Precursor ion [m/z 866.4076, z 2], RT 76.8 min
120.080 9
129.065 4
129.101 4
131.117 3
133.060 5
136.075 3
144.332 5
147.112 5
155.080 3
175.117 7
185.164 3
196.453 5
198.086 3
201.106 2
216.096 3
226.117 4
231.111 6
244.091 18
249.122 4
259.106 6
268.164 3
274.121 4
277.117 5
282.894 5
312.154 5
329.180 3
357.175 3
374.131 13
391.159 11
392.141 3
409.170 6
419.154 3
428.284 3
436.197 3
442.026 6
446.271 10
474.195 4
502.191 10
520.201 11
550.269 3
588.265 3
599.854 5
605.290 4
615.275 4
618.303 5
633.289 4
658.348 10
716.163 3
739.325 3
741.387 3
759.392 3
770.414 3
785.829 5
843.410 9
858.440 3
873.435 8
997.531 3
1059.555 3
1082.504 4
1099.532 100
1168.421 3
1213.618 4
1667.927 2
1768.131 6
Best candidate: EFDQIPENTPDVATR (fairly high)
Elemental formula: C74H114N20O28; Source protein: Apoptosis facilitator Bcl-2-like protein 14 (bcl2l14, A0A671X9T3); Residues: 122-136; Species: Sparus aurata; Measured neutral mass: 1730.801 Da; Order not shown by the fragments: E1-F2, P6-E7, P10-D11, V12-T14
Fragment ions:
120.080 9 imm. F
129.065 4 ?
129.101 4 ?
131.117 3 ?
133.060 5 ?
136.075 3 ?
144.332 5 ?
147.112 5 ?
155.080 3 ?
175.117 7 y1
185.164 3 ?
196.453 5 ?
198.086 3 internal NT-H2O
201.106 2 ?
216.096 3 internal NT
226.117 4 ?
231.111 6 ?
244.091 18 internal DQ
249.122 4 a2
259.106 6 b2-H2O
268.164 3 ?
274.121 4 ?
277.117 5 b2
282.894 5 ?
312.154 5 internal PDV
329.180 3 ?
357.175 3 internal DQI
374.131 13 b3-H2O
391.159 11 internal FDQ
392.141 3 b3
409.170 6 ?
419.154 3 ?
428.284 3 ?
436.197 3 ?
442.026 6 ?
446.271 10 y4
474.195 4 ?
502.191 10 b4-H2O
520.201 11 b4
550.269 3 y10 2+
588.265 3 ?
599.854 5 ?
605.290 4 a5
615.275 4 b5-H2O
618.303 5 ?
633.289 4 b5
658.348 10 y6
716.163 3 ?
739.325 3 ?
741.387 3 y7-H2O
759.392 3 y7
770.414 3 ?
785.829 5 ?
843.410 9 ?
858.440 3 ?
873.435 8 y8
997.531 3 ?
1059.555 3 ?
1082.504 4 y10-NH3
1099.532 100 y10
1168.421 3 ?
1213.618 4 ?
1667.927 2 ?
1768.131 6 ?

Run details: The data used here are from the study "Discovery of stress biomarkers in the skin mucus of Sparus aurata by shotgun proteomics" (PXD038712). This sample is of Sparus aurata origin. The sample: material: skin mucus; treatment: hypoxia. Proteins were cut into peptides with trypsin. Tandem mass spectra were obtained on Q Exactive.